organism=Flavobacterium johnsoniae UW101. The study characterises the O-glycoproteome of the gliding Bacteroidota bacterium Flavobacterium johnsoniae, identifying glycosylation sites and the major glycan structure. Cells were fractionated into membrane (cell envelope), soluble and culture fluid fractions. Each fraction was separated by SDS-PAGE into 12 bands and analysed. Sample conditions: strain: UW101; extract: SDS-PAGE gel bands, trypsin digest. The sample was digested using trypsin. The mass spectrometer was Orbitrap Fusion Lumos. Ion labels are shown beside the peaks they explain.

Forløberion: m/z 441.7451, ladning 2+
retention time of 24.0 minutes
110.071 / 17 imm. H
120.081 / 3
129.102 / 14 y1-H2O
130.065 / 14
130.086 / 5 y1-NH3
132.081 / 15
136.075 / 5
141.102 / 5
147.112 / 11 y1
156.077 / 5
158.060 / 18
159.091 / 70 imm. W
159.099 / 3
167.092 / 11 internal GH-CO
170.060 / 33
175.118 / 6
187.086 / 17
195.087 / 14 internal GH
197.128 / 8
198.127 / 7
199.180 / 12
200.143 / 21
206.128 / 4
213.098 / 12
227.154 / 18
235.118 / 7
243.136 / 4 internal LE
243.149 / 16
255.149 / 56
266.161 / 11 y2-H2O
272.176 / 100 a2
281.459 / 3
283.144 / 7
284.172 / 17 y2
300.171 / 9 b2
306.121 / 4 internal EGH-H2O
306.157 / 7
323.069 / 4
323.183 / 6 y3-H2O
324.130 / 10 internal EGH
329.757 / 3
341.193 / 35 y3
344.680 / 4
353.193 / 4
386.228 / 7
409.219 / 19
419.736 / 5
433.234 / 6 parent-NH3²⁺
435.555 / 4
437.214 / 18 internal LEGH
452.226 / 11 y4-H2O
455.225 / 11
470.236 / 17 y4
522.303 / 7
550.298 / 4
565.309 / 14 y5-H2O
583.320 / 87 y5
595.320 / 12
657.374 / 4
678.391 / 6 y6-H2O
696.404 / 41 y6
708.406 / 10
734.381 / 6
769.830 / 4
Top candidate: WILEGHK (0.99)
Modifications: none
Calculated mass: 881.4759 Da
Bond coverage: 6 of 6
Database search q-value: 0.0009
Precursor neutral mass: 881.476 Da
Residues the ladder does not order: none